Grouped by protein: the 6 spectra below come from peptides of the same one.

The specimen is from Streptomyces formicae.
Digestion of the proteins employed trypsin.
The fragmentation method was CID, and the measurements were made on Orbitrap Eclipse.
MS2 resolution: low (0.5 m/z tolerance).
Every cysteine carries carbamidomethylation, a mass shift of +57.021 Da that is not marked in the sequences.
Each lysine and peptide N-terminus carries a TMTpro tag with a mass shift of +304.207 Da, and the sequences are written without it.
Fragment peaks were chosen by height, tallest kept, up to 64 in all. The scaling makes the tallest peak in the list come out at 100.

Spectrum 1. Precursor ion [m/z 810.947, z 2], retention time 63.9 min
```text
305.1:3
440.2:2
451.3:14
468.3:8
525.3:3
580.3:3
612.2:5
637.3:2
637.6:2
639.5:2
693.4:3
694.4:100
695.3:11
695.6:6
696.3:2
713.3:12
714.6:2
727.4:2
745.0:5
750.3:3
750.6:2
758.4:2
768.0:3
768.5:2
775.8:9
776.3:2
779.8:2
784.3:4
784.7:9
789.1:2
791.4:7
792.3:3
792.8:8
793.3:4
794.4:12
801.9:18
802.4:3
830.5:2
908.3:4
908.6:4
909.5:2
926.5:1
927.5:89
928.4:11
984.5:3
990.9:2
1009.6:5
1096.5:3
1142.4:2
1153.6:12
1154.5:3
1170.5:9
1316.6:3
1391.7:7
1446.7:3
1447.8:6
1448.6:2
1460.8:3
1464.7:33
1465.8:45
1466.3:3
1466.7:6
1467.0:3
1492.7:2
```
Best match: YGSTVDGWK, 99%
Explained peaks: 440.2 a1+, 451.3 y1+, 468.3 b1+, 525.3 b2+, 612.2 b3+, 694.4 y3+, 695.3 y3+ isotope, 713.3 b4+, 791.4 y4-H2O+, 794.4 b5-H2O+, 801.9 precursor-H2O++, 908.6 y5+, 927.5 b6+, 928.4 b6+ isotope, 984.5 b7+, 1009.6 y6+, 1096.5 y7+, 1153.6 y8+, 1154.5 y8+ isotope, 1170.5 b8+

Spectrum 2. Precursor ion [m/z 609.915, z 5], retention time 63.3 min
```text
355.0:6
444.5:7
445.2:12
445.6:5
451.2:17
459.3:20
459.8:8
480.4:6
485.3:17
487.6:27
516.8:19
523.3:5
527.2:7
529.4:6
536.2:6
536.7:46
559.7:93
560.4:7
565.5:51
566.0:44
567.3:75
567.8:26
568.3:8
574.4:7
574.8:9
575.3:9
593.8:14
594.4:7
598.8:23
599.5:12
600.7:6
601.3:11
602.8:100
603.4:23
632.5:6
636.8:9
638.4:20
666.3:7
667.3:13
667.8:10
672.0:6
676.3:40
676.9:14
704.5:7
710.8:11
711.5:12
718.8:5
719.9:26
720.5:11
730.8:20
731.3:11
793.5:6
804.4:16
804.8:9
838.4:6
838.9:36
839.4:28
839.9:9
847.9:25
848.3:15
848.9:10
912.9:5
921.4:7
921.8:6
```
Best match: FYQHNHAEEFSFATDKPNVR, 99%
Explained peaks: 485.3 y4+, 536.7 b10+++, 567.3 y7++, 602.8 y8++, 676.3 y9++, 719.9 y10++, 793.5 y11++, 804.4 b10++, 838.9 b11-H2O++, 847.9 b11++, 921.4 b12++

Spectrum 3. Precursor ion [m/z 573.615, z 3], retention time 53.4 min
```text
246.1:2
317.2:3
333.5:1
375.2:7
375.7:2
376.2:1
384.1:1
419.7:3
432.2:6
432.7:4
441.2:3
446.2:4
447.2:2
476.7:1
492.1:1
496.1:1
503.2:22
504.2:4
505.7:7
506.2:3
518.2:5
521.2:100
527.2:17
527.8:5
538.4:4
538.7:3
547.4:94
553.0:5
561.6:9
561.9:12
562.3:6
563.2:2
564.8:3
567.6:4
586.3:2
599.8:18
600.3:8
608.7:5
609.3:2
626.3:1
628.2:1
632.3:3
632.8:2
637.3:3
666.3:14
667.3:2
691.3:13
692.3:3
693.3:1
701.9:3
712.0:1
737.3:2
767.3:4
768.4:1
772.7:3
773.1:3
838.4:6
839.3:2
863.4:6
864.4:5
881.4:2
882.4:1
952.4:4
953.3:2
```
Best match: AAEDFNTYGEAAR, 99%
Explained peaks: 246.1 y2+, 317.2 y3+, 441.2 y8++, 446.2 y4+, 503.2 y5+, 504.2 y5+ isotope, 527.2 b7++, 599.8 b8-H2O++, 666.3 y6+, 667.3 y6+ isotope, 691.3 b4+, 692.3 b4+ isotope, 701.9 b10++, 767.3 y7+, 768.4 y7+ isotope, 838.4 b5+, 839.3 b5+ isotope, 863.4 y8-H2O+, 952.4 b6+, 953.3 b6+ isotope

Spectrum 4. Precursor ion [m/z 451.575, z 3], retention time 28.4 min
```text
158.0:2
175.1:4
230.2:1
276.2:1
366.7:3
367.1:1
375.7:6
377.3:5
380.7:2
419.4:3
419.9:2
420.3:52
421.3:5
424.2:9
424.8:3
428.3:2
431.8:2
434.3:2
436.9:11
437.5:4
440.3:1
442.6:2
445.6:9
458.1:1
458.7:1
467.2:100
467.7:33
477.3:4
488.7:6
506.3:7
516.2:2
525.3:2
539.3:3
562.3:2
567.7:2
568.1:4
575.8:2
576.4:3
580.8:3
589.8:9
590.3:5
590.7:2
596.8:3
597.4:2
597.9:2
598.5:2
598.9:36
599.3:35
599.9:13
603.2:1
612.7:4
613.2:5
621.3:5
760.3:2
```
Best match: DGVRDETTR, 99%
Explained peaks: 175.1 y1+, 366.7 b4++, 377.3 y3+, 420.3 b1+, 421.3 b1+ isotope, 424.2 b5++, 445.6 precursor-H2O+++, 467.2 y8++, 477.3 b2+, 488.7 b6++, 506.3 y4+, 539.3 b7++, 576.4 b3+, 589.8 b8++, 621.3 y5+

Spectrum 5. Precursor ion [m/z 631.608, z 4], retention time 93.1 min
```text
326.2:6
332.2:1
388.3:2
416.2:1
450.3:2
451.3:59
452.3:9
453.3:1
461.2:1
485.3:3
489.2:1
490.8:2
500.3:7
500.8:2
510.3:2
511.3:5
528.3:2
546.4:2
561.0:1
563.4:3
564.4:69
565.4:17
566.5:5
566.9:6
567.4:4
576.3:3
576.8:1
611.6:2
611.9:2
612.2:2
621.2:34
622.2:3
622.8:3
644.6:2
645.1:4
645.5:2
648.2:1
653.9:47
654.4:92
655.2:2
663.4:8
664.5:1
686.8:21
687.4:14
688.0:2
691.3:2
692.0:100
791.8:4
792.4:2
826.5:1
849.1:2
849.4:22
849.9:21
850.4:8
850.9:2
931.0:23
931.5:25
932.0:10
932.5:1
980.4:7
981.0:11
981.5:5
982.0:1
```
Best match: RPDGTPAPFEPLDYVLK, 99%
Explained peaks: 451.3 y1+, 452.3 y1+ isotope, 500.3 b7++, 546.4 y2-H2O+, 564.4 y2+, 565.4 y2+ isotope, 576.3 y7++, 663.4 y3+, 664.5 y3+ isotope, 686.8 b10++, 791.8 b12++, 849.4 b13++, 931.5 b14++, 981.0 b15++

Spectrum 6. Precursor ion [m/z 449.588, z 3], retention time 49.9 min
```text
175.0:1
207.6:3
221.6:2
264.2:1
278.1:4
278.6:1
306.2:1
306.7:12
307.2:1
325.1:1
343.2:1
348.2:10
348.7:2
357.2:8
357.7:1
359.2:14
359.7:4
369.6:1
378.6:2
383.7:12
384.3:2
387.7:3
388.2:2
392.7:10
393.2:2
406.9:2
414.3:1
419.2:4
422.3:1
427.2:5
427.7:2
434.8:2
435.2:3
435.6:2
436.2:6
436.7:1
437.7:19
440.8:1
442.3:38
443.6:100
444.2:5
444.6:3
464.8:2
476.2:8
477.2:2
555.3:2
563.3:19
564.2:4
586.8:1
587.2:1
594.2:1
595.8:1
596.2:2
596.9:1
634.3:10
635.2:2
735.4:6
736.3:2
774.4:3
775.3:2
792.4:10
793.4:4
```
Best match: HIGTASGPFR, 99%
Explained peaks: 278.1 b2++, 306.7 b3++, 348.2 b4-H2O++, 357.2 b4++, 359.2 y7-H2O++, 383.7 b5-H2O++, 387.7 y8-H2O++, 392.7 b5++, 419.2 y3+, 436.2 b6++, 442.3 b1+, 443.6 precursor-H2O+++, 464.8 b7++, 476.2 y4+, 477.2 y4+ isotope, 555.3 b2+, 563.3 y5+, 564.2 y5+ isotope, 634.3 y6+, 635.2 y6+ isotope, 735.4 y7+, 736.3 y7+ isotope, 774.4 y8-H2O+, 775.3 y8-H2O+ isotope, 792.4 y8+, 793.4 y8+ isotope

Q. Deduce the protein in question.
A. Xylose isomerase-like TIM barrel domain-containing protein (KY5_6940, A0A291QK58).

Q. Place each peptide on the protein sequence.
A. HIGTASGPFR (162-171), YGSTVDGWK (172-180), AAEDFNTYGEAAR (182-194), FYQHNHAEEFSFATDKPNVR (200-219), RPDGTPAPFEPLDYVLK (252-268), DGVRDETTR (280-288).

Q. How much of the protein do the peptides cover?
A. In residues: 78 of 354, or 22%.